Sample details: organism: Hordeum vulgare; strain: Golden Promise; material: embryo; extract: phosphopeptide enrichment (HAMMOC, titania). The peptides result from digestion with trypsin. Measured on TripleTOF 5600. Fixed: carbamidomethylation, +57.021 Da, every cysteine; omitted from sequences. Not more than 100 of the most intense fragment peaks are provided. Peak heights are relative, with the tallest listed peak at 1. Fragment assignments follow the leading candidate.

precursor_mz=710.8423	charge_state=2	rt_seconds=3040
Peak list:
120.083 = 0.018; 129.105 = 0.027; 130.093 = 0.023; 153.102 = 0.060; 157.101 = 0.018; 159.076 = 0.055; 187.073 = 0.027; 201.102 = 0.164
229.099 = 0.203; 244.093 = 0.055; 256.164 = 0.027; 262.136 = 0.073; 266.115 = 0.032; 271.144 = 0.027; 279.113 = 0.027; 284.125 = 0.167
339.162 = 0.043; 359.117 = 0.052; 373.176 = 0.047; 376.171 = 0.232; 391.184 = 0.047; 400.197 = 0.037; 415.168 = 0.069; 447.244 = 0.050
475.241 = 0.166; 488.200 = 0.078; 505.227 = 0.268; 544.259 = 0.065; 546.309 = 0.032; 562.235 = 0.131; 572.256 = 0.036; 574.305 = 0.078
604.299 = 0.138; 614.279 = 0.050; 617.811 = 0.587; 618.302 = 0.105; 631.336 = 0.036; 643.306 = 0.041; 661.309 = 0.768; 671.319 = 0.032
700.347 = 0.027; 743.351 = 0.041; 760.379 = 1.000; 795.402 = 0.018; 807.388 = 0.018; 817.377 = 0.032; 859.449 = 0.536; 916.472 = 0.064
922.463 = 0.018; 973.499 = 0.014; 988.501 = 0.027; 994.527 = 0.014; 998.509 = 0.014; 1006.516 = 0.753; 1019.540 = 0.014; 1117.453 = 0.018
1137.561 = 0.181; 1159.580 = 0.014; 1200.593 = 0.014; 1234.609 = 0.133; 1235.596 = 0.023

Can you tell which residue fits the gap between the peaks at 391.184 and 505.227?
Observed difference: 114.043. Matching residue: asparagine (N). Residue mass: 114.043.

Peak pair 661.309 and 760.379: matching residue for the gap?
Subtraction gives 99.070, which matches the residue mass of valine (V) (99.068).

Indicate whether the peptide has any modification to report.
No, nothing to report.

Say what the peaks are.
y2 at 262.136, y3 at 391.184, y4 at 505.227, y5 at 604.299, y8 at 859.449, y9 at 1006.516, y10 at 1137.561, y11 at 1234.609, y11^2+ at 617.811, b2 at 187.073, b3 at 284.125, b4 at 415.168, b5 at 562.235, b6 at 661.309, b7 at 760.379, b8 at 817.377, b9 at 916.472, y3-H2O at 373.176, y4-NH3 at 488.200, y6-H2O at 643.306, y7-NH3 at 743.351, y9-H2O at 988.501, b3-H2O at 266.115, a2 at 159.076, internal PM at 229.099, internal NE at 244.093, internal VVG at 256.164, internal PMF at 376.171, internal PMFV at 475.241, internal PMFVV at 574.305, F immonium at 120.083

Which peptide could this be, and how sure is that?
DAPMFVVGVNEDK (0.99)

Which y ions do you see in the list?
y2, y3, y4, y5, y8, y9, y10 and y11.

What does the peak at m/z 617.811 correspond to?
At m/z 617.811 the ion is y11^2+, which denotes the last 11 residues (PMFVVGVNEDK), charge 2+.